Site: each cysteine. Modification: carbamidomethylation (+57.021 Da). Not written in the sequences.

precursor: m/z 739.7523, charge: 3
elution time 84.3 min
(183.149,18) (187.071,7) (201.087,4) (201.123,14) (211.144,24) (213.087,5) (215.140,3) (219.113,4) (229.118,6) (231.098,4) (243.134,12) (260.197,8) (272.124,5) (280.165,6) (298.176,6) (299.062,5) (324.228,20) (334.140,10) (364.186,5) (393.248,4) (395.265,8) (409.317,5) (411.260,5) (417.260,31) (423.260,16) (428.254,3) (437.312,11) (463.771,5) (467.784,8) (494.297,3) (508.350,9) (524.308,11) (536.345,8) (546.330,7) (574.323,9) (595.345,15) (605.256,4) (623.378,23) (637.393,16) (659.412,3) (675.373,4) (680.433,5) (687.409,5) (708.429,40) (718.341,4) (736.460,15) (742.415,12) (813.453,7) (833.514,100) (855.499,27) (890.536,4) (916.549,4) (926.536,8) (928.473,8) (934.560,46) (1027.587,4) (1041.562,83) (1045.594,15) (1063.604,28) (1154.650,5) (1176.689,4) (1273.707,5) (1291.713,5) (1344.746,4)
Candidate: IPLIAEAFADLETPLSLYLK
Match probability: 98%
Modified residues: none
Chemical formula: C106H169N21O30
Explained intensity: 90%
Cleavages seen: 17 of 19
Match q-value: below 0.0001
From protein: Anthranilate synthase component 1 (trpE, Q0K6I3)
Taxon: Cupriavidus necator
Neutral mass: 2216.235 Da
Residues the ladder does not order: I1-P2, L19-K20
Peak annotations:
- a2, 183.149
- int AD, 187.071
- int AE, 201.087
- int LS, 201.123
- b2, 211.144
- int ET-18, 213.087
- int LE-28, 215.140
- int AF, 219.113
- int DL, 229.118
- int ET, 231.098
- int LE, 243.134
- y2, 260.197
- int AEA, 272.124
- int PLS-18, 280.165
- int PLS, 298.176
- b3, 324.228
- int FAD, 334.140
- int SLY, 364.186
- int PLIA, 395.265
- a4, 409.317
- int PLSL, 411.260
- y7^2, 417.260
- y3, 423.260
- b4, 437.312
- y8^2, 467.784
- b5, 508.350
- int PLIAE, 524.308
- y4, 536.345
- int PLSLY, 574.323
- int PLIAEA, 595.345
- y5, 623.378
- b6, 637.393
- a7, 680.433
- int PLSLYL, 687.409
- b7, 708.429
- y6, 736.460
- y7, 833.514
- b8, 855.499
- y8-18, 916.549
- b9, 926.536
- y8, 934.560
- b10, 1041.562
- y9-18, 1045.594
- y9, 1063.604
- b11, 1154.650
- y10, 1176.689
- y11-18, 1273.707
- y11, 1291.713
- y12-18, 1344.746

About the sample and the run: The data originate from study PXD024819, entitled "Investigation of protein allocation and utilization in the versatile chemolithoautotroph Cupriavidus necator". Species sampled: Cupriavidus necator H16. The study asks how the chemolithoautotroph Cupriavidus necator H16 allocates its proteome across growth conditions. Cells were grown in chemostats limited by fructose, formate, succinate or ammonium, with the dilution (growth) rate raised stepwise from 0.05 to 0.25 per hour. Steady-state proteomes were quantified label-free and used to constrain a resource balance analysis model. The sample: strain: H16 (DSM 428); genome: GCA_000009285.2; material: whole cells; setting: chemostat steady state; medium: minimal medium, ammonium limitation (fructose carbon source); dilution rate: 0.25 per hour. The proteins underwent trypsin digestion. Run on Q Exactive HF, fragmented with HCD.